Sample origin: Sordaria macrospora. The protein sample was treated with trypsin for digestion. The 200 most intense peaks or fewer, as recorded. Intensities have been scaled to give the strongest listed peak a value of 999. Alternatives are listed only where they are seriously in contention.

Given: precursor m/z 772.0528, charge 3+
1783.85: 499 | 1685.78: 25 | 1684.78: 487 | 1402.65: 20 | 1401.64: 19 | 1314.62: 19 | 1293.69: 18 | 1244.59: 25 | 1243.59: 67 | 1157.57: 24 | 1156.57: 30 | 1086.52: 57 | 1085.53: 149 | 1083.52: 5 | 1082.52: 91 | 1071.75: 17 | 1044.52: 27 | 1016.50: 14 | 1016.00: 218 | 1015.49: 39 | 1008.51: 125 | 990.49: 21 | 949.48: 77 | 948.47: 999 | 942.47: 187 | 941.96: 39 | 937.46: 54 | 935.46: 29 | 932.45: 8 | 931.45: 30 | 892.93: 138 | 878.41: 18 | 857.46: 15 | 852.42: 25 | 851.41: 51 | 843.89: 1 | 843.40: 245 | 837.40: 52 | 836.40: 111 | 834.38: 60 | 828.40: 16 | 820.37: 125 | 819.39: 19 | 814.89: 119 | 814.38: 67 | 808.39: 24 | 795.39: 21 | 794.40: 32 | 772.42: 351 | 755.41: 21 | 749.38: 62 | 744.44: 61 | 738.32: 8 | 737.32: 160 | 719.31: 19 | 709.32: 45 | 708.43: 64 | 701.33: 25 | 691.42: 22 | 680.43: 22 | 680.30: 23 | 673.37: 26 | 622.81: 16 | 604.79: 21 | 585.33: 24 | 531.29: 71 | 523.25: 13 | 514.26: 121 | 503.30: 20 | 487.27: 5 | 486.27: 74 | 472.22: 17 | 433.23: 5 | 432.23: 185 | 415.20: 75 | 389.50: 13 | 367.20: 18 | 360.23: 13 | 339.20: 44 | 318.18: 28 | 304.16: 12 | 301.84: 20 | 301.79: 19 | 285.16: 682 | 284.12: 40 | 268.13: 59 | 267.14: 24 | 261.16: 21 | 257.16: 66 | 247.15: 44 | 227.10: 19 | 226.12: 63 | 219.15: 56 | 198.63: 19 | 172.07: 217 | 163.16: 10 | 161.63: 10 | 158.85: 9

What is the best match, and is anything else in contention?
NGLFVVGPESASAHPGPAC[Carbamidomethyl]YRK
Est. probability: 99%

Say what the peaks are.
794.40 (y6), 851.41 (y7), 948.47 (y8), 1085.53 (y9), 1156.57 (y10), 1243.59 (y11), 1314.62 (y12), 1401.64 (y13), 701.33 (y13^2+), 814.38 (y15^2+), 1684.78 (y16), 1783.85 (y17), 941.96 (y18^2+), 1015.49 (y19^2+), 172.07 (b2), 285.16 (b3), 432.23 (b4), 531.29 (b5), 680.30 (y5-NH3), 834.38 (y7-NH3), 931.45 (y8-NH3), 267.14 (b3-H2O), 268.13 (b3-NH3), 415.20 (b4-NH3), 514.26 (b5-NH3), 836.40 (b18-NH3^2+), 257.16 (a3), 503.30 (a5), 1157.57 (precursor^2+), 219.15 (internal-FV-CO), 226.12 (internal-GPA), 227.10 (internal-PE), 247.15 (internal-FV), 261.16 (internal-LF), 284.12 (internal-GPE), 318.18 (internal-GLF), 360.23 (internal-LFV), 433.23 (b4 M+1), 932.45 (y8-NH3 M+1), 949.48 (y8 M+1), 1244.59 (y11 M+1), 1402.65 (y13 M+1), 1685.78 (y16 M+1)